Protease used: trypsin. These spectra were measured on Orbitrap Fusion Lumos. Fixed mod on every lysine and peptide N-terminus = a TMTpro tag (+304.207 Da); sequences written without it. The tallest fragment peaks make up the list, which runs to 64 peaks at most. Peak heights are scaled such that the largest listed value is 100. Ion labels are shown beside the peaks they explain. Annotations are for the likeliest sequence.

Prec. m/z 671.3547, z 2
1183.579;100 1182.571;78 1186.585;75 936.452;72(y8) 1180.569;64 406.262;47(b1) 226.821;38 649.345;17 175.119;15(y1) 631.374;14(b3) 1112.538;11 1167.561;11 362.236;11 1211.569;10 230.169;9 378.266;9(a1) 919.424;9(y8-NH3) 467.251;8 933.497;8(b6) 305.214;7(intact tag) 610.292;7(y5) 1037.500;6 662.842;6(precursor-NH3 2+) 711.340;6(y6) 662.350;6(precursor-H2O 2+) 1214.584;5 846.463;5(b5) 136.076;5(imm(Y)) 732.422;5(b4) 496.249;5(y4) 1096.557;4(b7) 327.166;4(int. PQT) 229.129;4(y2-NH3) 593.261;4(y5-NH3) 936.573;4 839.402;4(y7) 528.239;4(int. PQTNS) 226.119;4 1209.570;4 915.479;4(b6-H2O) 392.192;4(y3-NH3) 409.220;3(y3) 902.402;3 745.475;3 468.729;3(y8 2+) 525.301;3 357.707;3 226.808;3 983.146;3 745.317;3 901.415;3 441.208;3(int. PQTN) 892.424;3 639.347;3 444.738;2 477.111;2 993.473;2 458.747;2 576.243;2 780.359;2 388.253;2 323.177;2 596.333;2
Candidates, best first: {"TPQTNSYAR": "99%"}
Modifications: only the fixed ones
Molecular formula: C51[13C]7H93N15[15N]2O19
Theoretical neutral mass: 1340.7009 Da
Precursor mass error: -4.5 ppm
Intensity explained: 35%
Residues whose order the peaks leave open: none